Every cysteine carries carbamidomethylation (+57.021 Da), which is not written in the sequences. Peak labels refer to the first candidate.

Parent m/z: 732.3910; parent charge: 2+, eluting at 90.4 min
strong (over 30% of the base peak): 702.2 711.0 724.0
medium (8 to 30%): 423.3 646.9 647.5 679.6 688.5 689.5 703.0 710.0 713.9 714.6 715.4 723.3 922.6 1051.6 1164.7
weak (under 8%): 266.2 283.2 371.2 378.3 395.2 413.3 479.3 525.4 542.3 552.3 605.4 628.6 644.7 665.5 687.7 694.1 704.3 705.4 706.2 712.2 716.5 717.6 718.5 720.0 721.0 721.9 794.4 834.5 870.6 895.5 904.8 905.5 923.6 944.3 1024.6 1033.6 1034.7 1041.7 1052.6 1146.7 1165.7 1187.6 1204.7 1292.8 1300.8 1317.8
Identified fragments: 423.3 (y3+ +YLK) | 552.3 (y4+ +E) | 665.5 (y5+ +L) | 794.4 (y6+ +E) | 922.6 (y7+ +Q) | 1051.6 (y8+ +E) | 1164.7 (y9+ +L) | 1292.8 (y10+ +K) | 646.9 (y10++) | 413.3 (b3+ +[+43.0058]-QKL) | 542.3 (b4+ +E) | 1041.7 (b8+) | 1204.7 (b9+ +Y) | 1317.8 (b10+ +L) | 905.5 (y7-NH3+) | 1033.6 (y8-H2O+) | 1146.7 (y9-H2O+) | 283.2 (b2-NH3+) | 395.2 (b3-H2O+) | 525.4 (b4-NH3+) | 895.5 (b7-NH3+) | 1024.6 (b8-NH3+) | 1187.6 (b9-NH3+) | 1300.8 (b10-NH3+) | 723.3 (precursor-H2O++) | 923.6 (y7+ iso1) | 1034.7 (y8-H2O+ iso1) | 1052.6 (y8+ iso1) | 1165.7 (y9+ iso1)
Likeliest peptide: [+43.0058]-QKLEQELEYLK 85%
Mods: carbamylation on the N-terminus | Elemental formula: C65H106N16O22 | Calculated monoisotopic mass: 1462.7668 Da | Error: +0.5 ppm | Intensity explained: 36% | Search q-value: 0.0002 | Protein match: Transcription elongation factor GreA (greA, P80240) | Precursor neutral mass: 1462.767 Da | Order not shown by the fragments: none

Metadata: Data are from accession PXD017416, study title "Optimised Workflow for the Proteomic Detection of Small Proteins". Origin (species): Bacillus subtilis subsp. subtilis str. 168. Conditions of this sample: strain: 168 trp+; material: cells; extract: Lys-C digest; method: LTQ Orbitrap Elite, CID. The experiment used CID for fragmentation. Expect fragment mass errors of up to 0.5 m/z.